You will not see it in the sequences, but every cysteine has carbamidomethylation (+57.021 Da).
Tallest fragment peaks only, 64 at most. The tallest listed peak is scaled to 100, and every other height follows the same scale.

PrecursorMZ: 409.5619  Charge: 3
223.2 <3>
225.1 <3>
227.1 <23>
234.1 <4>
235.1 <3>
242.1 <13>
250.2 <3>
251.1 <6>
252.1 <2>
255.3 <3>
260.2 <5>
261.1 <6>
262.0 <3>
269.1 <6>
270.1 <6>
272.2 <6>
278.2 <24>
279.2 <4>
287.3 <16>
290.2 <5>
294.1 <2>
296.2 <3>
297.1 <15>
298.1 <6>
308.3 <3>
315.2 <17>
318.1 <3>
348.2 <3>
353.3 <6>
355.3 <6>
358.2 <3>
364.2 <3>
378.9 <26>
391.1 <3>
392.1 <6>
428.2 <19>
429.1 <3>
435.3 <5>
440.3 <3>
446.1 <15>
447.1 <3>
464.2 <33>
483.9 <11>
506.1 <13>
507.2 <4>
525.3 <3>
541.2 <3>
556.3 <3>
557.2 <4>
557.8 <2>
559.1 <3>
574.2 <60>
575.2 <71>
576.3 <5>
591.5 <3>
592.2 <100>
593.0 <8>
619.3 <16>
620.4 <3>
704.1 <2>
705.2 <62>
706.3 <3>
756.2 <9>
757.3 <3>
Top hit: LM(ox)PIHLAYPR
Confidence: very likely
Modifications: oxidation on M2
Monoisotopic mass: 1225.6641 Da
Error: -0.2 ppm
Bond coverage: 6 of 9
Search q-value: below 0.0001
Species: Bacillus subtilis
Neutral mass: 1225.664 Da
Explained peaks: 378.9 (y6++), 619.3 (y5+), 506.1 (y4+), 483.9 (y8++), 756.2 (y6+), 261.1 (b2+), 272.2 (y2+), 507.2 (y4+ M+1), 757.3 (y6+ M+1), 620.4 (y5+ M+1), 358.2 (b3+)

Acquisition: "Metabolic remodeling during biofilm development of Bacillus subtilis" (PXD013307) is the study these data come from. Taxon: Bacillus subtilis subsp. subtilis NCIB 3610 = ATCC 6051 = DSM 10. Sample details: strain: NCIB 3610; material: pellicle biofilm cells; time: 28 h. The protein sample was treated with trypsin for digestion. The spectra were recorded with HCD fragmentation. MS2 resolution: low (0.5 m/z tolerance).